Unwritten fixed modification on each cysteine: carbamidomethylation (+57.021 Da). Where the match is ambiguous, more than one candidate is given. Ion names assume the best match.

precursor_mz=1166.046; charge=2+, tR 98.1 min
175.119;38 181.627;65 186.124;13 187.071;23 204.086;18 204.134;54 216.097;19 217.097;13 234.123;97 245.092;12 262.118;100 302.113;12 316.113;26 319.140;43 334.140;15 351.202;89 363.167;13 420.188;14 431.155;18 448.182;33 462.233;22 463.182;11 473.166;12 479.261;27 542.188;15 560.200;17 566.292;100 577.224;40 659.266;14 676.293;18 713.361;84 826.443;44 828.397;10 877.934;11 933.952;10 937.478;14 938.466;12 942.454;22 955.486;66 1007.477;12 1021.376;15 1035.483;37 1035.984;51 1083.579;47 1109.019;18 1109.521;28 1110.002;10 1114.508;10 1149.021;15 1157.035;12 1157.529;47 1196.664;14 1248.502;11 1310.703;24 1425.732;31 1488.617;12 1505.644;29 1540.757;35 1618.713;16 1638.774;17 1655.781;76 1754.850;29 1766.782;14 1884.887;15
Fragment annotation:
y2 204.134
y3 351.202
y4 479.261
y5 566.292
y6 713.361
y7 826.443
y8 955.486
y9 1083.579
y10 1196.664
y11 1310.703
y12 1425.732
y13 1540.757
y14 1655.781
y14^2+ 828.397
y15 1754.850
y15^2+ 877.934
y16^2+ 942.454
y18^2+ 1035.483
y19^2+ 1109.019
b2 262.118
b3 319.140
b4 448.182
b5 577.224
b6 676.293
b9 1021.376
b11 1248.502
b13 1505.644
b14 1618.713
y2-H2O 186.124
y4-NH3 462.233
y8-H2O 937.478
y8-NH3 938.466
y14-NH3 1638.774
b2-NH3 245.092
b3-NH3 302.113
b4-NH3 431.155
b5-NH3 560.200
b6-NH3 659.266
b13-NH3 1488.617
a2 234.123
a4 420.188
parent-H2O^2+ 1157.035
parent-NH3^2+ 1157.529
GE internal 187.071
SQ internal 216.097
GEE internal 316.113
FGE internal 334.140
FSQ internal 363.167
FGEE internal 463.182
y18^2+ M+1 1035.984
y19^2+ M+1 1109.521
Ranked matches:
1. NFGEEVDDDNLKELFSQFGK (99%)
Modified residues: none; Monoisotopic mass: 2330.0703 Da; Explained intensity: 87%; Measured neutral mass: 2330.077 Da

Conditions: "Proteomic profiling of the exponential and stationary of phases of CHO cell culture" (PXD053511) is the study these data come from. Sample organism: Cricetulus griseus. Conditions of this sample: strain: CHO-K1GS (non-antibody producing); material: cell pellet; medium: CD FortiCHO with 4 mM L-glutamine; treatment: cycloheximide before harvest; dose: 100 µg/ml for 5 min; time: 96 h (exponential phase). Protein digestion was performed with trypsin. These are HCD spectra acquired on Orbitrap Eclipse.